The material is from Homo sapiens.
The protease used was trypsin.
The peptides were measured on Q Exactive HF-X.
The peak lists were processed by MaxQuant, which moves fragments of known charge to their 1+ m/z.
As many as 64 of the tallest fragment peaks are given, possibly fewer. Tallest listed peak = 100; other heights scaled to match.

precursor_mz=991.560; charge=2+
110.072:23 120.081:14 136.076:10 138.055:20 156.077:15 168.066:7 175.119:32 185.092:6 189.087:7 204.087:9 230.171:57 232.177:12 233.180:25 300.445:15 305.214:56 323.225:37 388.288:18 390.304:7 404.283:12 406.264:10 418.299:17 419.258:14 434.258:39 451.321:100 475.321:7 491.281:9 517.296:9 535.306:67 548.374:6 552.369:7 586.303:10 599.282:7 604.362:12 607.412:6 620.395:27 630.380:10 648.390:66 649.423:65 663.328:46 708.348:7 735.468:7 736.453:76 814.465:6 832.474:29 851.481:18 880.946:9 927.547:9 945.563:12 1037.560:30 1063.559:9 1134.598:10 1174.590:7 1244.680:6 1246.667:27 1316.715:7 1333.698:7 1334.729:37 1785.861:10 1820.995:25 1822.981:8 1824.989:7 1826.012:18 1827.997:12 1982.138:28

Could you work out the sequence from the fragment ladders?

The precursor m/z of 991.560 at charge 2+ translates to a neutral mass of 1981.105 Da.

From a start of water plus a proton (19.018), the y ions read from the C-terminal end:
y1 451.321: +432.303 = K(+304.21)
y2 552.369: +101.048 = T
y3 649.423: +97.054 = P
y4 736.453: +87.030 = S
y5 851.481: +115.028 = D
y6 1037.560: +186.079 = W
y(n) 1334.729: +297.169 = residues left unassigned
Subtracting the last y ion from MH+: 647.38 = residues left unassigned

Beginning at a proton (1.007), read the b ions from the N-terminus:
b1 434.258: +433.251 = E with the terminal +304.21
b2 535.306: +101.048 = T
b3 648.390: +113.084 = L/I
b5 832.474: +184.084 = possibly P + S
b6 945.563: +113.089 = L/I
b8 1246.667: +301.104 = possibly D + W
b9 1333.698: +87.031 = S
Subtract the last b ion from the whole peptide (MH+, less water): 630.40 = residues left unassigned

Reading, N- to C-terminus: (+304.21)-ETL[gap 184.084]LWDSPTK(+304.21) (unresolved stretches are given as masses). L = Leu or Ile.

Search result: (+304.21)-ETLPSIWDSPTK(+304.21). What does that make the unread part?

184.084: PS, 184.085 by calculation
Whole peptide: calculated 1981.102 Da, measured 1981.105.

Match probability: 0.99
Fragment assignments: 451.32 y1; 736.45 y4; 535.31 b2; 648.39 b3; 649.42 y3; 305.21 intact tag; 434.26 b1; 1334.73 y9; 1037.56 y6; 832.47 b5; 1246.67 b8; 620.40 a3; 851.48 y5; 945.56 b6; 630.38 b3-18; 406.26 a1; 517.30 b2-18; 927.55 b6-18; 1316.72 y9-18; 552.37 y2; 599.28 internal-PSIWD; 1333.70 b9; 814.47 b5-18; 185.09 internal-PS